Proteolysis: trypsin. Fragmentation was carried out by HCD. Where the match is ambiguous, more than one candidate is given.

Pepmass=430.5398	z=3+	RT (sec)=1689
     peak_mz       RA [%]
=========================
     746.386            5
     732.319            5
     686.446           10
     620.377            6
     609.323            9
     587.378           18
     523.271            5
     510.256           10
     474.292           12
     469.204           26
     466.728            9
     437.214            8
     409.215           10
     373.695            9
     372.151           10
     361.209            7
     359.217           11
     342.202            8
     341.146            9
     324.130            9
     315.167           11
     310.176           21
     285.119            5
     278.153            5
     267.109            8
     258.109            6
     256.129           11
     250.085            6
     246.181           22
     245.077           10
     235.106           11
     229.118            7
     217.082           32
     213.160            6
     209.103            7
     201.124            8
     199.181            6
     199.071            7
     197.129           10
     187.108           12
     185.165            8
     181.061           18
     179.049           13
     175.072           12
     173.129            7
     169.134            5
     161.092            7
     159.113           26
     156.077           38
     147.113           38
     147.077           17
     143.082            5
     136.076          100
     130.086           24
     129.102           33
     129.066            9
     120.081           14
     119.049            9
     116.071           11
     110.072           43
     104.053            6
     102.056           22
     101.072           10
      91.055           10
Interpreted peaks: Y immonium (136.076) | H immonium (110.072) | y1 (147.113) | y1-H2O (129.102) | a2 (217.082) | y1-NH3 (130.086) | E immonium (102.056) | y2 (310.176) | y2-NH3(2+) (147.077) | b2 (245.077) | y7(2+) (409.215) | y4 (510.256) | y6(2+) (373.695) | y5 (609.323) | y8(2+) (466.728) | internal DAH (324.130) | b6(2+) (341.146) | internal LDAH (437.214) | y9(2+) (523.271) | y6 (746.386)
First choice: DELDAHVAEYK
Posterior probability: 0.99
Bonds covered: 8 of 10
Neutral mass: 1288.598 Da